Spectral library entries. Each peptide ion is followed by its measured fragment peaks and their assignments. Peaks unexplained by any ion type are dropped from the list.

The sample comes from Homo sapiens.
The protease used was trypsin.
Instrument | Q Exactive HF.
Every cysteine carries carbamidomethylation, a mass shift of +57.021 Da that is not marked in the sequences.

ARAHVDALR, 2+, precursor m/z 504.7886
86.097[67](imm(L/I))  175.119[645](y1)
211.119[284](b2-NH3)  228.147[148](b2)
325.673[78](b6++)  359.240[999](y3)
361.191[71](b7++)  391.219[74](y7++)
474.269[61](y4)  496.277[214](precursor-NH3++)
573.333[120](y5)  633.310[49](b6-NH3)
650.335[720](b6)  710.390[62](y6)
721.375[118](b7)  781.427[261](y7)
834.456[151](b8)
Assignment confidence: firm